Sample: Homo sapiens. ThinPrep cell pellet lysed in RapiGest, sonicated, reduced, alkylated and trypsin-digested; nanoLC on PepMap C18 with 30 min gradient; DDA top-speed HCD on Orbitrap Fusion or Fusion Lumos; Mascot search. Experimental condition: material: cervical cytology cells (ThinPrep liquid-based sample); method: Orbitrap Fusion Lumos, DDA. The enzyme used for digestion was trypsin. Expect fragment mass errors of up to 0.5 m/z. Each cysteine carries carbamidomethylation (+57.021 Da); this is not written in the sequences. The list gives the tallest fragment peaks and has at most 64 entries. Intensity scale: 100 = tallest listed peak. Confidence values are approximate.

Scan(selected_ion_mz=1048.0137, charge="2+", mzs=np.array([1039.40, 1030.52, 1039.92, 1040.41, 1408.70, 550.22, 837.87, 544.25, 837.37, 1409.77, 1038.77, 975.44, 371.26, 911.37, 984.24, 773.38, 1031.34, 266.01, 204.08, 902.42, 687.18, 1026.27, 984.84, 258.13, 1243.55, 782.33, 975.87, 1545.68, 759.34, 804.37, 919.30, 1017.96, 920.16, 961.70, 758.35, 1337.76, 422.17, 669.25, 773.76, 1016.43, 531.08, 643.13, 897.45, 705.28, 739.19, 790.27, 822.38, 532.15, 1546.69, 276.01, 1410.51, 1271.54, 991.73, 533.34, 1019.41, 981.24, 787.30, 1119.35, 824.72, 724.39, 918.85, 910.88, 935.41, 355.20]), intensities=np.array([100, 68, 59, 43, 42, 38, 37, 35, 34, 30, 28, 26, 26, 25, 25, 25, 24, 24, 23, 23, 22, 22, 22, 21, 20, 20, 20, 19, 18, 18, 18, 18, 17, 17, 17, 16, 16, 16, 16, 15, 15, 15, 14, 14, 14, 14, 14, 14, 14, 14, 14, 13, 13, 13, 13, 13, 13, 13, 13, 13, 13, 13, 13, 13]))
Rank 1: AATYHVDRSGNVHHQFQK
ID confidence: very strong
Lower-ranked matches: none
Formula: C91H135N31O27
Residues whose order the peaks leave open: A1-H5, R8-V12, F16-K18
Explained peaks: 1039.40 is prec-18^2, 1039.92 is prec-17^2, 1408.70 is b13, 550.22 is y4, 837.87 is b15^2, 544.25 is b5, 1409.77 is b13 iso1, 687.18 is y5, 258.13 is y2-17, 1545.68 is b14, 758.35 is b7, 1337.76 is y11, 422.17 is y3, 669.25 is y5-18 or y11^2, 643.13 is b6, 897.45 is b8-17, 1546.69 is b14 iso1, 1271.54 is b12, 1019.41 is y8-18